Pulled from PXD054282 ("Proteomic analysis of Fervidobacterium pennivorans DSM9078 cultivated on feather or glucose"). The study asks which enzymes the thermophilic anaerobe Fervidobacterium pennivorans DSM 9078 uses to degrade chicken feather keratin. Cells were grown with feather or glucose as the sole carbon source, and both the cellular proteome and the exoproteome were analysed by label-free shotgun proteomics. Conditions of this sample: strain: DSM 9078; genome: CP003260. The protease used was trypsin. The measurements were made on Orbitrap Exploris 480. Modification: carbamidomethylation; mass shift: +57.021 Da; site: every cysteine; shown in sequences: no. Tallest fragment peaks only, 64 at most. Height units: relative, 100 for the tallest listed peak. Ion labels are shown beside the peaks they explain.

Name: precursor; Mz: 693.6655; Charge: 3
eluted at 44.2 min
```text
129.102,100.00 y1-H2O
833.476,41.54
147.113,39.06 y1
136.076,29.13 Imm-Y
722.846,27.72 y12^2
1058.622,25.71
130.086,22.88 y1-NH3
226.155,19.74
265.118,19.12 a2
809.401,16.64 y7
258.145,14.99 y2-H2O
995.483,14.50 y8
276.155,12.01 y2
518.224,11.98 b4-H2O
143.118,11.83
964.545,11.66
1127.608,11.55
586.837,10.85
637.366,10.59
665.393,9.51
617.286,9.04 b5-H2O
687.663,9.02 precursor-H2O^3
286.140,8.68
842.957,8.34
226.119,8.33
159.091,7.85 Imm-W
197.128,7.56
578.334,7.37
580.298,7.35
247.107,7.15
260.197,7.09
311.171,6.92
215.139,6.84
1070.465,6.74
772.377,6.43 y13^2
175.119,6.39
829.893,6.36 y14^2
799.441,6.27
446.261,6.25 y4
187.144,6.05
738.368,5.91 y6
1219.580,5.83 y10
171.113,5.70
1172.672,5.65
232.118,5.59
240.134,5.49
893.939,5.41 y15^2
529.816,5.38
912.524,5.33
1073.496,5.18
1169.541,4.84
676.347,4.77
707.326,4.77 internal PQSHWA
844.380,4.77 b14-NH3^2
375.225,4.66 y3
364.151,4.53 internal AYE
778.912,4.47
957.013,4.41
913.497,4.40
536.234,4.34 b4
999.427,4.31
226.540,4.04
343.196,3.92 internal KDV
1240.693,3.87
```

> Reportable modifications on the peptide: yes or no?
No modification to report.

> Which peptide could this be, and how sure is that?
EYKDVPQSHWAYEAVEK, probability 0.99